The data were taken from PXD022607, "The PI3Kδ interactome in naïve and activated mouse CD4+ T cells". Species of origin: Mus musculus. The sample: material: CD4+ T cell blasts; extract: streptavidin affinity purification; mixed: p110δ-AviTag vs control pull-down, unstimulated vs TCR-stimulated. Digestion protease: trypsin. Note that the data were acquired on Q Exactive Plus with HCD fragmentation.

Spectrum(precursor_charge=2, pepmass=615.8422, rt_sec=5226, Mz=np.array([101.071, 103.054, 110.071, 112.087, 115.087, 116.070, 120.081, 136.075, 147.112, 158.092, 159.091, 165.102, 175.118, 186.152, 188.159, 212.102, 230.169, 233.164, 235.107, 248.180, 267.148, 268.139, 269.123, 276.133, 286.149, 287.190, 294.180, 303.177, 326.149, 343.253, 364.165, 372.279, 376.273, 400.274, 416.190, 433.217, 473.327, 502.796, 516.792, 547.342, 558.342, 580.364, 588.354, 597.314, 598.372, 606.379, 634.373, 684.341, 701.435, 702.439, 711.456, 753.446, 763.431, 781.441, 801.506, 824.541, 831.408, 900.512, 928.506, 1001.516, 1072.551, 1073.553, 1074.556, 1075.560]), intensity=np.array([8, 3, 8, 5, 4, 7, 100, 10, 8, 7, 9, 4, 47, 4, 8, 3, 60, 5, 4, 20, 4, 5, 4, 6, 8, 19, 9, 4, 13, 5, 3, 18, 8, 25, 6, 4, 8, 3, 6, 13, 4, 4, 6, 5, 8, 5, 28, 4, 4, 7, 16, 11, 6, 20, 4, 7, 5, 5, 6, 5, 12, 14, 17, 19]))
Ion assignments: {"immonium Q": 101.071, "immonium R-NH3": 112.087, "immonium F": 120.081, "y1-NH3": 158.092, "y1": 175.118, "intact tag": 230.169, "int(FS)": 235.107, "int(FQ)": 276.133, "y2-NH3": 286.149, "b1": 287.190, "y2": 303.177, "a2": 372.279, "b2": 400.274, "y3-NH3": 433.217, "b3": 547.342, "y4": 597.314, "a4": 606.379, "b4": 634.373, "y5": 684.341, "a5": 753.446, "b5-H2O": 763.431, "b5": 781.441, "y6": 831.408, "a6": 900.512, "b6": 928.506}
Proposed sequence: (tmt)-GIFSFFQR
Reliability: 99%
Modifications: a TMT 6/10/11-plex tag on the N-terminus
Elemental formula: C57[13C]4H88N13[15N]O13
Calculated monoisotopic mass: 1229.6760 Da
Backbone bonds with an ion: 7 of 7
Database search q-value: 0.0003
Measured neutral mass: 1229.670 Da
Order not fixed by the main ion series: none